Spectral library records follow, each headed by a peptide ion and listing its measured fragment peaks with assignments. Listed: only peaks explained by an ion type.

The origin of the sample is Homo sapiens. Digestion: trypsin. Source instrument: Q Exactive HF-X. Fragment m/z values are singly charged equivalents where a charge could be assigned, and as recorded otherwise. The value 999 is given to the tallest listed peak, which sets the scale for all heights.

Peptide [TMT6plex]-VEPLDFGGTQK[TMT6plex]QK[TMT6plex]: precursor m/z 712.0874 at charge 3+
101.071 24 immonium Q
102.055 28 immonium E
120.081 38 immonium F
230.171 711 whole tag
301.245 150 a1
326.172 64 internal PLD
329.240 198 b1
376.277 155 y1
430.288 75 a2
458.282 303 b2
487.308 26 y2-NH3
504.336 71 y2
668.420 22 b4
783.447 192 b5
989.652 31 y4
1090.698 31 y5
1204.741 56 y7
1351.814 258 y8
1466.840 60 y9
1630.924 28 b11
1676.978 260 y11
2134.249 999 parent
Certainty: high, 99%

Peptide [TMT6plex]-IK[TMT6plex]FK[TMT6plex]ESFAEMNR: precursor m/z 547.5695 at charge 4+
104.053 163 immonium M
112.087 157 immonium R-NH3
120.081 204 immonium F
158.093 132 y1-NH3
175.119 599 y1
230.171 999 whole tag
272.136 158 y2-NH3
315.260 121 a1
343.255 121 b1
403.177 75 y3-NH3
420.204 280 y3
549.247 99 y4
620.284 163 y5
700.514 109 b2
767.353 96 y6
854.384 98 y7
1305.891 113 a5
1333.885 294 b5
1420.917 248 b6
1487.752 85 y10
1539.992 440 a7
1567.985 482 b7
1611.030 185 a8
1639.024 504 b8
1740.071 288 a9
1768.066 695 b9
1845.015 151 y11
Certainty: high, 99%